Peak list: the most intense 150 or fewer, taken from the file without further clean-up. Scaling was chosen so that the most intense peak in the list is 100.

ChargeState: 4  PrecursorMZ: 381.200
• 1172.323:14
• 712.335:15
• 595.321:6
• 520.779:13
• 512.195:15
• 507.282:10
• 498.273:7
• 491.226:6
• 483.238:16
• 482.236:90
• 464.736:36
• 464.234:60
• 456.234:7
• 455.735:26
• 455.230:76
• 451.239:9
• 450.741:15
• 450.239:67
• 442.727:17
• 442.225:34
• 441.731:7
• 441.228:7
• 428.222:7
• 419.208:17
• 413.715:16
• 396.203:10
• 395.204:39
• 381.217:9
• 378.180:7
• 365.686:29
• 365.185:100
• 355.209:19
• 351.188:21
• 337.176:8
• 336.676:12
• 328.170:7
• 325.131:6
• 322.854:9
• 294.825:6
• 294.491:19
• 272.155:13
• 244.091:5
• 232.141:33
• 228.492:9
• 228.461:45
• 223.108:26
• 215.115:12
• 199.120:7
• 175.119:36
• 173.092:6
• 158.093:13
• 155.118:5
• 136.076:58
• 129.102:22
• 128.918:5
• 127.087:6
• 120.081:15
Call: RRTEEGPTLSYGR
Assignment confidence: 0.99
Other contenders: none found
PTMs: none | Calculated mass: 1520.7696 Da | Bond coverage: 9 of 12 | Protein: Matrin-3 (MATR3, P43243) | Taxon: Homo sapiens | Measured neutral mass: 1520.771 Da
Peak identities: imm Y at 136.076 | y1-NH3 at 158.093 | y1 at 175.119 | b3-NH3++ at 199.120 | y2-NH3 at 215.115 | y2 at 232.141 | b4++ at 272.155 | b5++ at 336.676 | b5++ M+1 at 337.176 | b6++ at 365.185 | b6++ M+1 at 365.686 | y3-NH3 at 378.180 | y3 at 395.204 | y3 M+1 at 396.203 | b7++ at 413.715 | b8-H2O++ at 455.230 | b8-H2O++ M+1 at 455.735 | b8-H2O++ M+2 at 456.234 | b8++ at 464.234 | b8++ M+1 at 464.736 | y4 at 482.236 | y4 M+1 at 483.238 | b9++ at 520.779 | y5 at 595.321 | b6-NH3 at 712.335

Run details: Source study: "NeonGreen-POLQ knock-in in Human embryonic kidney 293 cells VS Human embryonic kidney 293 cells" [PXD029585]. The origin of the sample is Homo sapiens. Sample details: strain: HEK-293T; material: nuclear extract; extract: mNeonGreen-Trap immunoprecipitation. Protease for the digest: trypsin. Acquired on Orbitrap Exploris 480 with HCD.